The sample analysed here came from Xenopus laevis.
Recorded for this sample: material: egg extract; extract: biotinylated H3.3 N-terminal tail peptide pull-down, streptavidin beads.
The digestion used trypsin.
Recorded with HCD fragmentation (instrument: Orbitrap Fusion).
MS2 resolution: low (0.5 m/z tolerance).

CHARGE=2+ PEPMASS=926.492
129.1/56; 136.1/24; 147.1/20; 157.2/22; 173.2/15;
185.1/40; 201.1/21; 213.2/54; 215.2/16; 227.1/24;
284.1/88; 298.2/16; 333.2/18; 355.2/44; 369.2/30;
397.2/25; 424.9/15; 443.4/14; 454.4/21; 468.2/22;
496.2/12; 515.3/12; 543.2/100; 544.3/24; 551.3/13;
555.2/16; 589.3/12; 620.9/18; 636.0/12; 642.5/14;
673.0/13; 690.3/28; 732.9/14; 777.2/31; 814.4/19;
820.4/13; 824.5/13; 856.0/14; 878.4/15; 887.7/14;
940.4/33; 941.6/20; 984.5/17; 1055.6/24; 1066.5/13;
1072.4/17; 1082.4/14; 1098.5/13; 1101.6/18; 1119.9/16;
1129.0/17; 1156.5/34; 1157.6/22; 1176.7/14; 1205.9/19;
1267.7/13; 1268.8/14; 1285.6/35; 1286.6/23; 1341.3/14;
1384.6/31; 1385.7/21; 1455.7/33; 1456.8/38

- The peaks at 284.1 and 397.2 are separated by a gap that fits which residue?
  Measured gap 113.1 versus residue mass 113.1: a match to leucine or isoleucine (L/I).

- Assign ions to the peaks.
  147.1 y1; 333.2 y3; 543.2 y5; 690.3 y6; 777.2 y7; 940.4 y8; 1055.6 y9; 1156.5 y10; 1285.6 y11; 1384.6 y12; 1455.7 y13; 820.4 y15 2+; 213.2 b2; 284.1 b3; 397.2 b4; 468.2 b5; 129.1 y1-H2O; 185.1 a2; 369.2 a4; 136.1 imm. Y; 544.3 y5 M+1; 941.6 y8 M+1; 1157.6 y10 M+1; 1286.6 y11 M+1; 1385.7 y12 M+1

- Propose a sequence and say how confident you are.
  - VLAIAVETDYSFPLADK	almost certain

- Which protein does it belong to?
  60S acidic ribosomal protein P0 (rplp0.S, Q8AVI3), residues 248 to 264 (other genes whose proteins hold it: 1).

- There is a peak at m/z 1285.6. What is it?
  Ion y11 is the peak at m/z 1285.6: the last 11 residues (ETDYSFPLADK), charge 1+.

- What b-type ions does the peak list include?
  b2, b3, b4 and b5.

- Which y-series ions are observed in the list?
  y1, y3, y5, y6, y7, y8, y9, y10, y11, y12, y13 and y15.